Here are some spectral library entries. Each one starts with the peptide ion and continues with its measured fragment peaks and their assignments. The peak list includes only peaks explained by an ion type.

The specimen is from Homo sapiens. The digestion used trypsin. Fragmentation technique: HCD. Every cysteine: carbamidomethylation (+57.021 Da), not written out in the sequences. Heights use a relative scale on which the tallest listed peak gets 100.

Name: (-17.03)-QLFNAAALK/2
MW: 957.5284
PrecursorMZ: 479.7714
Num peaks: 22
84.045 5 a1
84.081 4 Imm-K-NH3
86.097 26 Imm-L/I
120.081 100 Imm-F
129.102 11 y1-H2O
130.086 8 y1-NH3
147.113 26 y1
197.129 30 a2
225.124 5 b2
260.197 13 y2
262.118 15 internal-FN
328.162 4 internal-NAAA
331.234 14 y3
367.714 6 y7++
372.193 4 b3
402.271 18 y4
473.308 28 y5
486.235 4 b4
557.271 14 b5
570.322 9 y6-NH3
587.351 36 y6
734.418 9 y7
Match probability: 0.99

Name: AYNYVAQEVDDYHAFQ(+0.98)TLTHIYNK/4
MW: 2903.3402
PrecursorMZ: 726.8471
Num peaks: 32
110.072 21 Imm-H
129.103 25 y1-H2O
136.077 100 Imm-Y
200.104 30 internal-AQ
207.114 90 a2
235.109 41 b2
235.145 25 internal-YV-CO
250.120 50 internal-YN-CO
261.158 17 y2
263.140 11 internal-YV
278.115 45 internal-YN
329.147 16 internal-AQE
349.153 48 b3
377.184 24 internal-NYV
424.221 22 y3
484.223 14 a4
512.216 16 b4
537.309 12 y4
674.367 11 y5
775.414 12 y6
818.916 11 y13++
933.940 16 y15++
934.444 21 y15++ iso1
983.477 21 y16++
1038.995 11 y17-H2O++
1039.495 15 y17-NH3++
1048.001 28 y17++
1103.518 13 y18-NH3++
1118.584 12 y9
1147.545 19 y19++
1265.659 16 y10
1336.699 14 y11
Match probability: 0.99

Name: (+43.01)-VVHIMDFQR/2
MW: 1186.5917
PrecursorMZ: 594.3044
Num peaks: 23
86.097 24 Imm-L/I
101.071 7 Imm-Q
110.072 67 Imm-H
115.087 11 a1
120.081 8 Imm-F
143.081 34 b1
175.119 12 y1
223.155 13 internal-HI-CO
237.134 15 internal-VH
242.150 6 b2
251.150 16 internal-HI
350.219 8 internal-VHI
351.214 7 a3
379.208 46 b3
450.245 26 y3
473.732 100 y7++
492.293 15 b4
523.266 25 y8++
565.270 8 y4
585.790 9 precursor-NH3++
696.313 69 y5
809.396 66 y6
946.455 32 y7
Match probability: 0.99